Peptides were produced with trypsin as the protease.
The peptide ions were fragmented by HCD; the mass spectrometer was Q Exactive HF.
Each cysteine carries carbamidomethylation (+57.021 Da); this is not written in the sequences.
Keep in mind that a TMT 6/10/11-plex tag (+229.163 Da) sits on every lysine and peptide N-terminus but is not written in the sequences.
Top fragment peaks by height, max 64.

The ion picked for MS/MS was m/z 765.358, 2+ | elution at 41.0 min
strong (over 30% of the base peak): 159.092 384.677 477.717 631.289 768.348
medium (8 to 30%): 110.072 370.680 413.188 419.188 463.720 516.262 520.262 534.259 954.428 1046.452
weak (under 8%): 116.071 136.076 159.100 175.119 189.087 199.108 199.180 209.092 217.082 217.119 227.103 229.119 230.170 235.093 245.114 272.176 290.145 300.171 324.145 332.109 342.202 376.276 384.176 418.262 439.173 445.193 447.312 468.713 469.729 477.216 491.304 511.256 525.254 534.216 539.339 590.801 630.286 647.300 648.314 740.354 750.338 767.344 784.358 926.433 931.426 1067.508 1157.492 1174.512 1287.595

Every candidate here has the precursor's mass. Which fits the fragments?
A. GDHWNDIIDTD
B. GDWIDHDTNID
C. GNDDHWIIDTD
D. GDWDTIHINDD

It's C: GNDDHWIIDTD.

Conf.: confident
Interpreted peaks: 235.093: y2 +TD, 516.262: b3 +GND, 631.289: b4 +D, 768.348: b5 +H, 384.677: b5^2+, 954.428: b6 +W, 477.717: b6^2+, 1067.508: b7 +I, 534.259: b7^2+, 590.801: b8^2+ +I, 648.314: b9^2+ +D, 217.082: y2-H2O, 332.109: y3-H2O, 445.193: y4-H2O, 750.338: b5-H2O, 468.713: b6-H2O^2+, 525.254: b7-H2O^2+, 740.354: a5, 926.433: a6, 229.119: int. ID, 272.176: int. WI-CO, 300.171: int. WI, 324.145: int. HW, 342.202: int. IID, 439.173: int. DHW, 110.072: immonium H, 159.092: immonium W, 230.170: intact tag